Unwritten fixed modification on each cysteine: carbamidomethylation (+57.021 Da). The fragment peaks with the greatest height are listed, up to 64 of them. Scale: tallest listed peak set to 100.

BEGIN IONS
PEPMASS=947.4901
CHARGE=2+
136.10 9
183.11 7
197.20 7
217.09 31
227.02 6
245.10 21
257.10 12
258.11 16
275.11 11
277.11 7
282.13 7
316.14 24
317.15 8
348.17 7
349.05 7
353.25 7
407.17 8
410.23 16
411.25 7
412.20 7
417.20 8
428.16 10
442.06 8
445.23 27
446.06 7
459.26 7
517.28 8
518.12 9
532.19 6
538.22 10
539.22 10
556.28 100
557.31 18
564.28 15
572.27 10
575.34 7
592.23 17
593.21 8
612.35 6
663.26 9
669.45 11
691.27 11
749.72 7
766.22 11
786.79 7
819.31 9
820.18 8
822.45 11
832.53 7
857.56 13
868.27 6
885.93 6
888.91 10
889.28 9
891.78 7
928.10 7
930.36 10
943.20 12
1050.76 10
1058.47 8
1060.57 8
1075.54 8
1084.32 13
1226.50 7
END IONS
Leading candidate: PFAEFVQQDYLPALQK (0.99)
Modifications: none
Elemental formula: C90H132N20O25
Share of listed intensity explained: 58%
Bond coverage: 11 of 15
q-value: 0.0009
Source protein: DUF2996 domain-containing protein (Tery_1808, Q114K9)
Position in protein: 32-47
Taxon: Trichodesmium erythraeum
Neutral mass: 1892.966 Da
Marked peaks:
| m/z | ion |
|---|---|
| 556.28 | y5 |
| 217.09 | a2 |
| 445.23 | b4 |
| 316.14 | b3 |
| 245.10 | b2 |
| 557.31 | y5 isotope |
| 592.23 | b5 |
| 258.11 | y2-NH3 |
| 564.28 | a5 |
| 257.10 | y2-H2O |
| 275.11 | y2 |
| 669.45 | y6 |
| 691.27 | b6 |
| 428.16 | b4-NH3 |
| 930.36 | b8-NH3 |
| 538.22 | y9(2+) or y5-H2O |
| 136.10 | Y immonium |
| 819.31 | b7 |
| 663.26 | a6 |
| 1058.47 | y9-NH3 |
| 417.20 | a4 |
| 593.21 | b5 isotope |
| 1075.54 | y9 |
| 446.06 | b4 isotope |
| 459.26 | y4 |
| 832.53 | y7 |
| 227.02 | b2-H2O |

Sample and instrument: The sample under study is from Trichodesmium erythraeum IMS101. Sample conditions: strain: IMS101. Digestion protease: trypsin. The instrument in this experiment was Orbitrap Fusion. Fragment tolerance: 0.5 m/z.